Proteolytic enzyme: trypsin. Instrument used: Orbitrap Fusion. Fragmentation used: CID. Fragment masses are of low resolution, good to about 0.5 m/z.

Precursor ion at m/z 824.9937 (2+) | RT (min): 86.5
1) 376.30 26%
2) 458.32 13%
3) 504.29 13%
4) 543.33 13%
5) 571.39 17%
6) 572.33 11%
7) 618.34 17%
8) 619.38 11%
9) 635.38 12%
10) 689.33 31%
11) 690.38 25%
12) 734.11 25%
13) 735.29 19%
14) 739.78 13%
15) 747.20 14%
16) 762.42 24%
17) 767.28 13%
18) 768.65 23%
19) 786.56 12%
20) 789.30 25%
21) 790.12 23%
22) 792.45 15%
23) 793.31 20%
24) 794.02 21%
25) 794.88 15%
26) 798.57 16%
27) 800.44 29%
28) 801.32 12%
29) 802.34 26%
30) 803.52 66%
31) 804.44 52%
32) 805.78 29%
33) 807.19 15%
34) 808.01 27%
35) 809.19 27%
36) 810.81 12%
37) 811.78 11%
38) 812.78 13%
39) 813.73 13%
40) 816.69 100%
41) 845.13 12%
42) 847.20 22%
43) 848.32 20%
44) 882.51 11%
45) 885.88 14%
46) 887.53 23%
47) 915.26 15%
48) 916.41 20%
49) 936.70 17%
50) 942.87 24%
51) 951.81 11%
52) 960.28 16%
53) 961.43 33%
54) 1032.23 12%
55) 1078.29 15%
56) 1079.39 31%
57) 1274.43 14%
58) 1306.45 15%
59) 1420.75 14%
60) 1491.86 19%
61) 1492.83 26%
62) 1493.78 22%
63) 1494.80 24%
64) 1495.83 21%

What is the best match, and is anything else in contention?
(tmt)-NGGIYLLANQK(tmt) [0.99]

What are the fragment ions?
376.30 = y1, 504.29 = y2, 618.34 = y3, 689.33 = y4, 802.34 = y5, 915.26 = y6, 571.39 = b4, 734.11 = b5, 847.20 = b6, 960.28 = b7, 543.33 = a4, 458.32 = b3 or y6²⁺, 816.69 = parent-NH3²⁺

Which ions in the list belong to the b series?
b4, b5, b6 and b7.

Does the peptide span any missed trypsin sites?
No.

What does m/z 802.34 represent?
The m/z 802.34 peak is y5, meaning the last 5 residues (LANQK), charge 1+.